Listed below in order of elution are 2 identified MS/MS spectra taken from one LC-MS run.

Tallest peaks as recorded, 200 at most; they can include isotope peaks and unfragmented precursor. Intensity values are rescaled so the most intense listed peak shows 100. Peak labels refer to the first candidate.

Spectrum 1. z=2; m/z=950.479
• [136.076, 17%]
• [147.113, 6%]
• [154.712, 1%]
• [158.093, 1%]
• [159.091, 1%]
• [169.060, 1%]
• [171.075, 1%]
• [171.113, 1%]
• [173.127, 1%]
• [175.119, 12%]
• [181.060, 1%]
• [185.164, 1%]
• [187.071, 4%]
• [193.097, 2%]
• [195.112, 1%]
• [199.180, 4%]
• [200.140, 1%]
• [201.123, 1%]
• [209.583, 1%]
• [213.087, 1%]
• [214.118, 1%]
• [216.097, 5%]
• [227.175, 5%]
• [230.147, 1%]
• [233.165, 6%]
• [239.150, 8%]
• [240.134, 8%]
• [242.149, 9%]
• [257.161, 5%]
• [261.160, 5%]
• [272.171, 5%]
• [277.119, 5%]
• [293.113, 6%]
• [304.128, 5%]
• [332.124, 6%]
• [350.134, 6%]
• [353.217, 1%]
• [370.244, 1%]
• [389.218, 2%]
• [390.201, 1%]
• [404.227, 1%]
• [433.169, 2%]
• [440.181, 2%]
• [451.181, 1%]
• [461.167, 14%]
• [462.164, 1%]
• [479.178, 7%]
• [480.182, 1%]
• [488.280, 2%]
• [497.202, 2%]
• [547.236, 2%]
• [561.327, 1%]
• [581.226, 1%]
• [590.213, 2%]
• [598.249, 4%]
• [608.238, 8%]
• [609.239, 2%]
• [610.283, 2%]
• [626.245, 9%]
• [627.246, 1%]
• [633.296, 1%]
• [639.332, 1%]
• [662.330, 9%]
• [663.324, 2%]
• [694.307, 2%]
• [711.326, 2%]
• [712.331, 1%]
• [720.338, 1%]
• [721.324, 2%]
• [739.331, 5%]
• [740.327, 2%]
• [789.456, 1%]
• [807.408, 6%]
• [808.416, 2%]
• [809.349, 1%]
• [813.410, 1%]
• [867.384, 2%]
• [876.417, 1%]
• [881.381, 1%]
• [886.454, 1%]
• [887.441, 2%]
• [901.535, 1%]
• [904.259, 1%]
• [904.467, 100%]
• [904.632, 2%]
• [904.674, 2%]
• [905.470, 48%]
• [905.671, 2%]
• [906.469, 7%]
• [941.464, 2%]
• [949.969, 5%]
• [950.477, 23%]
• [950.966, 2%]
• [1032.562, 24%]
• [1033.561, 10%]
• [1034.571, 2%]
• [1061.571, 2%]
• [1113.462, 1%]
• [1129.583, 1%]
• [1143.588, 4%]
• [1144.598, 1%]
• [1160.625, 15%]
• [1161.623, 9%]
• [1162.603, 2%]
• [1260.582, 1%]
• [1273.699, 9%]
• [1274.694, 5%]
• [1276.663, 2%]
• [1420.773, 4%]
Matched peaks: y1+ +R at 175.119, y2+ +P at 272.171, y5+ +GFY at 639.332, y7+ +PA at 807.408, y8+ +P at 904.467, y9+ +K at 1032.562, y10+ +Q at 1160.625, y11+ +L at 1273.699, y12+ +F at 1420.773, b2+ +EG at 187.071, b3+ +Y at 350.134, b4+ +E at 479.178, b5+ +F at 626.245, b6+ +L at 739.331, b7+ +Q at 867.384, y1-NH3+ at 158.093, y8-NH3+ at 887.441, y10-NH3+ at 1143.588, b2-H2O+ at 169.060, b3-H2O+ at 332.124, b4-H2O+ at 461.167, b5-H2O+ at 608.238, b6-H2O+ at 721.324, a4+ at 451.181, a5+ at 598.249, p-NH3++ at 941.464, p++ at 949.969, internal PP at 195.112, internal FL-CO at 233.165, internal LQ at 242.149, internal QK at 257.161, internal FL at 261.160, internal EF at 277.119, internal YE at 293.113, internal LQK at 370.244, internal FLQ at 389.218, internal EFL at 390.201, internal YEF at 440.181, internal GYEF at 497.202, imm Y at 136.076, b4+ isotope at 480.182, b5-H2O+ isotope at 609.239, b5+ isotope at 627.246, y7+ isotope at 808.416, y8+ isotope at 905.470, y8+ 2nd isotope at 906.469, p++ isotope at 950.477, y9+ isotope at 1033.561, y9+ 2nd isotope at 1034.571, y10-NH3+ isotope at 1144.598, y10+ isotope at 1161.623, y11+ isotope at 1274.694
Candidate sequences:
1. EGYEFLQKPPAGFYPR isolated at M+1 (confidence 99%)
Theoretical neutral mass: 1897.9363 Da
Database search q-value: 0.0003
Neutral mass: 1898.943 Da (M+1 peak)
Order not shown by the fragments: E1-G2, P10-A11, G12-Y14

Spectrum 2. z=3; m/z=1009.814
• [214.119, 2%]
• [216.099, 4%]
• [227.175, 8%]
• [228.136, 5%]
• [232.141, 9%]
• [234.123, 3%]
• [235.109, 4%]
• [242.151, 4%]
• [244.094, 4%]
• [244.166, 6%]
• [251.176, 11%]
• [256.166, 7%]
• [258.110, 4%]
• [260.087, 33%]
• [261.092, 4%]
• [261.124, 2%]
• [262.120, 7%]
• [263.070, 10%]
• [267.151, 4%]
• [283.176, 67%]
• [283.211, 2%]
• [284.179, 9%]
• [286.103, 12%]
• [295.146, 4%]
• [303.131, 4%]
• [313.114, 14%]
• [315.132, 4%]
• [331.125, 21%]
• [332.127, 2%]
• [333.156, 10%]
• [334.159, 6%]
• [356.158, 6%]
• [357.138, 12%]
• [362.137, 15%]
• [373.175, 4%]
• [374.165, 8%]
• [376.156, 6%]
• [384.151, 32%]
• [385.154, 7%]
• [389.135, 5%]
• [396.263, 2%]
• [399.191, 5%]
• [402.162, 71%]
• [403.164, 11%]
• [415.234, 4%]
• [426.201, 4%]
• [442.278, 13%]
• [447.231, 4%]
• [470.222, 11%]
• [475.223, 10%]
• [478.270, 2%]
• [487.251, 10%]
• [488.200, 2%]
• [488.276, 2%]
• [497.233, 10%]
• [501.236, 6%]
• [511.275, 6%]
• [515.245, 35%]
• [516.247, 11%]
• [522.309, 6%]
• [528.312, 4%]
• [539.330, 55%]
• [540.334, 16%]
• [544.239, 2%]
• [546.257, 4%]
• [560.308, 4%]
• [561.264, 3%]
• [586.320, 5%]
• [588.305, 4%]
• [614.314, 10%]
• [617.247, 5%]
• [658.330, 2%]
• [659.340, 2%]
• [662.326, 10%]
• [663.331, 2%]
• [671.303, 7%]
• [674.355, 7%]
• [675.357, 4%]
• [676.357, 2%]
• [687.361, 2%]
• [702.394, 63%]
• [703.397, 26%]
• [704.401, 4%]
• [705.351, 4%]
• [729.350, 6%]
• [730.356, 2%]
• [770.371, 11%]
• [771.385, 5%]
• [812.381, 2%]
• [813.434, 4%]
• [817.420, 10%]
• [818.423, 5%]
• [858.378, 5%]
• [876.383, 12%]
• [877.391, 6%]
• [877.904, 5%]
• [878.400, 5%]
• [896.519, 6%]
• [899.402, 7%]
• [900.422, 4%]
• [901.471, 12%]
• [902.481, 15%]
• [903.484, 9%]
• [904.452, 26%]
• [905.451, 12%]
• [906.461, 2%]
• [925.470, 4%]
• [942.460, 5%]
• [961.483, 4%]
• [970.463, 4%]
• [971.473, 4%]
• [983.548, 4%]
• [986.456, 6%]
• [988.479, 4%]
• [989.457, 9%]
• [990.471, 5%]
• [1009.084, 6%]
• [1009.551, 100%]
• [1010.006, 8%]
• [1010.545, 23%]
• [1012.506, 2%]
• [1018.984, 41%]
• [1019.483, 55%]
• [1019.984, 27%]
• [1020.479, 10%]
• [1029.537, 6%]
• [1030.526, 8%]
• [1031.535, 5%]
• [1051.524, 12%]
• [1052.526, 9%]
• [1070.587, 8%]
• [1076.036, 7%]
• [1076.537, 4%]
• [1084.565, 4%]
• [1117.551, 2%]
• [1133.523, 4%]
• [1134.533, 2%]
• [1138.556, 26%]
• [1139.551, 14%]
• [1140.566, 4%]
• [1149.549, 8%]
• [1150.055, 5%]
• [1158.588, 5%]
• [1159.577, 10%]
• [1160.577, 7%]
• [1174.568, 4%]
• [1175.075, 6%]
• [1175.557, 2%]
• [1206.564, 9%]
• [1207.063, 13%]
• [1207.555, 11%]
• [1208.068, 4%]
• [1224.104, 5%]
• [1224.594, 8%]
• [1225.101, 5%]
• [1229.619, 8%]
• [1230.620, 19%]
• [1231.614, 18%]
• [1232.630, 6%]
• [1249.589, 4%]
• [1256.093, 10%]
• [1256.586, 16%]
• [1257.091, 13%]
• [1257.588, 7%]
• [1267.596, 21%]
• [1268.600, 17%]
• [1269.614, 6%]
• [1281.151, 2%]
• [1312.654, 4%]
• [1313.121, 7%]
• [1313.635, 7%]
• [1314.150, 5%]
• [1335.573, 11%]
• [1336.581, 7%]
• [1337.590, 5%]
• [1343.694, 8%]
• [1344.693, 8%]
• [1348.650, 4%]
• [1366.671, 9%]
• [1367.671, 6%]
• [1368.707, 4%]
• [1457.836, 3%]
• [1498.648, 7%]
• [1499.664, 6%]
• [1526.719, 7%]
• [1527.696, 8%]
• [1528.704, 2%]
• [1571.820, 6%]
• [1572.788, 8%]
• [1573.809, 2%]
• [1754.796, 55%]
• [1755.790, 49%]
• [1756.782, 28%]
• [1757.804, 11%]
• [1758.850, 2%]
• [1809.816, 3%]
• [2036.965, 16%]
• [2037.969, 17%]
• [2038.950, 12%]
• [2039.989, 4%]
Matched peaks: y2+ +GR at 232.141, y4+ +PL at 442.278, y5+ +P at 539.330, y6+ +Y at 702.394, y7+ +D at 817.420, y8+ +S at 904.452, y9+ +F at 1051.524, y10+ +S at 1138.556, y11+ +E at 1267.596, y12+ +V at 1366.671, y13+ +C(cam) at 1526.719, y15+ +PM at 1754.796, y15++ at 877.904, y17++ +GK at 970.463, y18+ +P at 2036.965, y18++ at 1018.984, y21++ +DM(ox)I at 1206.564, y22++ +V at 1256.093, y23++ +I at 1312.654, b3+ +SGD at 260.087, b4+ +A at 331.125, b5+ +A at 402.162, b6+ +I at 515.245, b7+ +V at 614.314, b8+ +D at 729.350, b9+ +M(ox) at 876.383, b10+ +I at 989.457, b14+ at 1368.707, b17+ +MC(cam)V at 1758.850, y5-NH3+ at 522.309, y10-NH3++ at 561.264, y11-H2O+ at 1249.589, y12-H2O+ at 1348.650, b4-H2O+ at 313.114, b5-H2O+ at 384.151, b6-H2O+ at 497.233, b9-CH4SO+ at 812.381, b9-H2O+ at 858.378, b10-CH4SO+ at 925.470, a4+ at 303.131, a6+ at 487.251, a7+ at 586.320, internal SF at 235.109, internal GDA at 244.094, internal AAI at 256.166, internal DAA at 258.110, internal YP at 261.124, internal DM(ox) at 263.070, internal PGK at 283.176, internal GDAA at 315.132, internal VDM(ox) at 362.137, internal DM(ox)I at 376.156, internal PMC(cam) at 389.135, internal IPGK at 396.263, internal IVDM(ox) at 475.223, internal PMC(cam)V at 488.200, internal PGKPM at 511.275, internal PMC(cam)VE at 617.247, internal PGKPMC(cam) at 671.303, b3+ isotope at 261.092, internal PGK isotope at 284.179, b4+ isotope at 332.127, b5-H2O+ isotope at 385.154, b5+ isotope at 403.164, b6+ isotope at 516.247, y5+ isotope at 540.334, y6+ isotope at 703.397, y6+ 2nd isotope at 704.401, b8+ isotope at 730.356, y7+ isotope at 818.423, b9+ isotope at 877.391, y15++ isotope at 878.400, y8+ isotope at 905.451, y8+ 2nd isotope at 906.461, y18++ isotope at 1019.483, y18++ 2nd isotope at 1019.984, y18++ 3rd isotope at 1020.479, y9+ isotope at 1052.526, y10+ isotope at 1139.551, y21++ isotope at 1207.063, y21++ 2nd isotope at 1207.555, y22++ isotope at 1256.586, y22++ 2nd isotope at 1257.091, y22++ 3rd isotope at 1257.588, y11+ isotope at 1268.600, y11+ 2nd isotope at 1269.614, y12+ isotope at 1367.671, y15+ isotope at 1755.790, y15+ 2nd isotope at 1756.782, y18+ isotope at 2037.969
Candidate sequences:
1. SGDAAIVDM(ox)IPGKPMC(cam)VESFSDYPPLGR isolated at M+2 (confidence 99%)
Theoretical neutral mass: 3024.4031 Da
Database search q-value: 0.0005
Neutral mass: 3026.420 Da (M+2 peak)
Order not shown by the fragments: S1-D3, G12-K13, P25-L26, G27-R28

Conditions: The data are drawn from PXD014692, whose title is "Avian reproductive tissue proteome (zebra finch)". The sample is from Taeniopygia guttata. Recorded for this sample: run type: fraction series; extract: RIPA buffer protein extract, SDS-PAGE in-gel tryptic digest. enzyme=trypsin. Acquisition: HCD on Q Exactive.